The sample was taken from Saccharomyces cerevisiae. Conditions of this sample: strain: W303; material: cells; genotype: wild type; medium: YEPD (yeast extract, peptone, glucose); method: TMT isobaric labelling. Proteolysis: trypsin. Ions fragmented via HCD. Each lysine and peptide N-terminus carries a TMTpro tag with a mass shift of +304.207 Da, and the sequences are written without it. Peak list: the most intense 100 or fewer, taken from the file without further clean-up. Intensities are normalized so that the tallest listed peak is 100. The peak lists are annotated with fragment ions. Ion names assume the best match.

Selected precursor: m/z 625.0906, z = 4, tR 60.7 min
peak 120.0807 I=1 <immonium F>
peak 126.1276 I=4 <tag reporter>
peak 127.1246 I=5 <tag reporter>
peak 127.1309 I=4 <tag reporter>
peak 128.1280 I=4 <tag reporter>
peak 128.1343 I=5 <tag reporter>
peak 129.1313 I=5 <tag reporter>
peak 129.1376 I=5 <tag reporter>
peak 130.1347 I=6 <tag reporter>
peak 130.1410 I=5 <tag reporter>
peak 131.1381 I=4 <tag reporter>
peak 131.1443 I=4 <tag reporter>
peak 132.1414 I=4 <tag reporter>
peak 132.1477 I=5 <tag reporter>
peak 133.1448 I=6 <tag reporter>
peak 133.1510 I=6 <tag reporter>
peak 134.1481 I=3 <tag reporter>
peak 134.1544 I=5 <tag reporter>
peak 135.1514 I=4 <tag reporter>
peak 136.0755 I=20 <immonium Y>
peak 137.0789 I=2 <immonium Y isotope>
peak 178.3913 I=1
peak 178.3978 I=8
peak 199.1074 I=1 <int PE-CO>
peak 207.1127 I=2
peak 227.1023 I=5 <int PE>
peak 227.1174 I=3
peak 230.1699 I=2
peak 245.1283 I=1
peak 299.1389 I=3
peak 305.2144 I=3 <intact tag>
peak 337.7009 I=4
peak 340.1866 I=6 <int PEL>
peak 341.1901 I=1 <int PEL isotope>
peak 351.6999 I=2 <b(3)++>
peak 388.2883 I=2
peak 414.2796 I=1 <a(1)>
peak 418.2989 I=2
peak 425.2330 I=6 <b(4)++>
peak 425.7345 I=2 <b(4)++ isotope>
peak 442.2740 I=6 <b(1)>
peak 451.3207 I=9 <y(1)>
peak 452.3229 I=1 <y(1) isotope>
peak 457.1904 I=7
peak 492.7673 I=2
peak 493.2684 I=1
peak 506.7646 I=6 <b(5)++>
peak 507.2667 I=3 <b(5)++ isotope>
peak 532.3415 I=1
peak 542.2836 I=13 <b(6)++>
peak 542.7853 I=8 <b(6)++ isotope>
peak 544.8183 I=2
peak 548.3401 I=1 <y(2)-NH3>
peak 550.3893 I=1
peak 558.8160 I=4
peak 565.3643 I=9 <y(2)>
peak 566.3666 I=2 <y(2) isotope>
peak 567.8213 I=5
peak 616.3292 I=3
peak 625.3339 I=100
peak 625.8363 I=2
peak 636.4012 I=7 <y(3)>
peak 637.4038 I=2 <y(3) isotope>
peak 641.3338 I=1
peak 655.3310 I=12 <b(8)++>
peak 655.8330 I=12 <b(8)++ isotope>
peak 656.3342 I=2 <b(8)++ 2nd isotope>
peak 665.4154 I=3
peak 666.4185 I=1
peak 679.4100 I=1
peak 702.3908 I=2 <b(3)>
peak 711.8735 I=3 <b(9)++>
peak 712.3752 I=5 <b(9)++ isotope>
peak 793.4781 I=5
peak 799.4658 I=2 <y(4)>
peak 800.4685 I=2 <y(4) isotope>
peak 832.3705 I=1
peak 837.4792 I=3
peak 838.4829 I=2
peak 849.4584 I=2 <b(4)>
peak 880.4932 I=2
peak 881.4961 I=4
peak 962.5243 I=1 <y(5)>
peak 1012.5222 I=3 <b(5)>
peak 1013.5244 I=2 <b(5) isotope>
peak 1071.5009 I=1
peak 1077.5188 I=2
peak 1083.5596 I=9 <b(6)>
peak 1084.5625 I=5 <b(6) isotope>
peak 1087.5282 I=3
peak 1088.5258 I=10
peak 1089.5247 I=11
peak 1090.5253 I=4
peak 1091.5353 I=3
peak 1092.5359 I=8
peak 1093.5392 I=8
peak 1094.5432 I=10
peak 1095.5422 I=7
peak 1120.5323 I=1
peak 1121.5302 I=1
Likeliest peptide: HPYFYAPELLYYANK (0.99)
Modifications: only the fixed ones; Chemical formula: C110[13C]14H175N21[15N]4O29; Monoisotopic mass: 2496.3339 Da; Error: -0.2 ppm; Explained intensity: 52%; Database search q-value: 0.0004; Observed mass: 2496.333 Da